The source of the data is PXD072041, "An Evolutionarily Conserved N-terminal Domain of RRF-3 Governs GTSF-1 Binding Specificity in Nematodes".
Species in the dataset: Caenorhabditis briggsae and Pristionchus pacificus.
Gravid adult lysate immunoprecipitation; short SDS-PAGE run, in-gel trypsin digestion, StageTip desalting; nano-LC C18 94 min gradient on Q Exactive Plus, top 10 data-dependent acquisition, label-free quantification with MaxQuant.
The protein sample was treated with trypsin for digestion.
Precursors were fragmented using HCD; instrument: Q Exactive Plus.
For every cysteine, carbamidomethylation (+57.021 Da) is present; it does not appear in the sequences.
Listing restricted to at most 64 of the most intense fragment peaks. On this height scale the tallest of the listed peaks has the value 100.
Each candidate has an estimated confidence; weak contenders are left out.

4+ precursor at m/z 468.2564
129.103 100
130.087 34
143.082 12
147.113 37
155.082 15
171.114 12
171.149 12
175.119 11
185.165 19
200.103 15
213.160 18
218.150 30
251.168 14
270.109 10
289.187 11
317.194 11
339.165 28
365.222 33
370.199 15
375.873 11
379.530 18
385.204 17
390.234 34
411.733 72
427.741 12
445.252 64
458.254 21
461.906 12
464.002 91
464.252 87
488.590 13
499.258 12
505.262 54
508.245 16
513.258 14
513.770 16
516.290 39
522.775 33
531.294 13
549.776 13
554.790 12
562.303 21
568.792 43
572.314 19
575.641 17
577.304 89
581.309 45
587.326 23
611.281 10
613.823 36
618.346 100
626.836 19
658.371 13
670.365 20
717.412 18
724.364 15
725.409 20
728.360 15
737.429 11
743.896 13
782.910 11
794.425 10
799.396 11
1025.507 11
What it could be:
  KGPTFLKEDHVLDTAAK, 99%
Elemental formula: C84H136N22O26
Calculated monoisotopic mass: 1868.9996 Da
Share of listed intensity explained: 60%
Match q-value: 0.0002
Peak labels: y1 = 147.11, y2 = 218.15, y3 = 289.19, y4 = 390.23, y5 = 505.26, y6 = 618.35, y7 = 717.41, y8^2 = 427.74, y10^2 = 549.78, y11^2 = 613.82, y12^2 = 670.37, y13^2 = 743.90, y14^2 = 794.43, y15^3 = 562.30, y16^3 = 581.31, b5 = 531.29, b10^2 = 577.30, b10^3 = 385.20, b11^2 = 626.84, y1-H2O = 129.10, y1-NH3 = 130.09, b10-NH3^2 = 568.79, b14-NH3^2 = 782.91, p-NH3^4 = 464.00, internal AA = 143.08, internal GP = 155.08, internal VL-CO = 185.17, internal VL = 213.16, p-NH3^4 iso1 = 464.25